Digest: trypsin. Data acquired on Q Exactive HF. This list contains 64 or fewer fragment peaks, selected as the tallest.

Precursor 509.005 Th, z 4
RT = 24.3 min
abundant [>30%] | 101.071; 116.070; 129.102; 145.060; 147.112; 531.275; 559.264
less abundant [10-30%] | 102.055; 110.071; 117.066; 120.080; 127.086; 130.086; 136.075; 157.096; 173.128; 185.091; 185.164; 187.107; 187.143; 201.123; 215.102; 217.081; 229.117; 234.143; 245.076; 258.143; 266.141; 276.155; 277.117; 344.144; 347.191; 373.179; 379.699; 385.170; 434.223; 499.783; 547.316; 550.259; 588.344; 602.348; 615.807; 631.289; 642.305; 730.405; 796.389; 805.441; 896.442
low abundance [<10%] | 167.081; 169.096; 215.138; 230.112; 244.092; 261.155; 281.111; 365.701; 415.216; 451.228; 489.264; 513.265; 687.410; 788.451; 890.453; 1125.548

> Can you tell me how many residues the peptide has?
A total of 19 residues.

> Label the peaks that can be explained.
  147.112 y1 +K
  276.155 y2 +E
  347.191 y3 +A
  434.223 y4 +S
  531.275 y5 +P
  266.141 y5++
  451.228 y8++ +ELQ
  1125.548 y10 +HS
  796.389 y14++
  896.442 y16++ +SI
  145.060 b2 +SG
  631.289 b12++
  129.102 y1-H2O
  130.086 y1-NH3
  258.143 y2-H2O
  513.265 y5-H2O
  642.305 y6-NH3
  117.066 a2
  385.170 internal PSAE
  101.071 Imm-Q
  102.055 Imm-E
  110.071 Imm-H

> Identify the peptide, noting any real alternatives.
SGPSITEHVHSELQPSAEK 99%

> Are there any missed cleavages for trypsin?
None.

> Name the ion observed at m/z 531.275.
Peak m/z 531.275 -> y5: the last 5 residues (PSAEK), charge 1+.

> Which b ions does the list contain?
b2 and b12.